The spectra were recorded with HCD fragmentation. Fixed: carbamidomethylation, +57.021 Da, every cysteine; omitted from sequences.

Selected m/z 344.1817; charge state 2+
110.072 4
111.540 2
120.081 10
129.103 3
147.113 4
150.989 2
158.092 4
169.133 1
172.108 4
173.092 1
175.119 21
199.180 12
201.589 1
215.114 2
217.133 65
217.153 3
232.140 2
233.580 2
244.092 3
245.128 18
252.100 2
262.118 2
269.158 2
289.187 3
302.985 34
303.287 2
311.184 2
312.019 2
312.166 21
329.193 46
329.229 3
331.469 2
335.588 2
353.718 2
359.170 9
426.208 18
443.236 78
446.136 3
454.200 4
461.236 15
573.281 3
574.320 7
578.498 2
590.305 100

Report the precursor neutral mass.
686.349 Da, from (m/z − 1.00728) × 2.

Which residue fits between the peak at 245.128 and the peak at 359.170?
For a gap of 114.042, the match is asparagine (N), with residue mass 114.043.

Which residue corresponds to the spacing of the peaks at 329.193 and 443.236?
A difference of 114.043 is observed; it matches asparagine (N), residue mass 114.043.

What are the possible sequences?
- PFNPGR (99%)

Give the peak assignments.
590.305 -> y5 | 443.236 -> y4 | 217.133 -> a2 | 329.193 -> y3 | 312.166 -> y3-NH3 | 175.119 -> y1 | 245.128 -> b2 | 426.208 -> y4-NH3 | 120.081 -> imm. F | 359.170 -> b3 | 158.092 -> y1-NH3 | 573.281 -> y5-NH3 | 311.184 -> y3-H2O | 215.114 -> y2-NH3 | 232.140 -> y2 | 262.118 -> internal-FN

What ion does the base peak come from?
The ion observed at m/z 590.305 is y5. It represents the last 5 residues (FNPGR), charge 1+.

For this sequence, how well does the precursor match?
Taking 344.1823 as the calculated m/z, the error equals -1.7 ppm.

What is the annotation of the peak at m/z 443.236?
m/z 443.236 = y4; the last 4 residues (NPGR), charge 1+.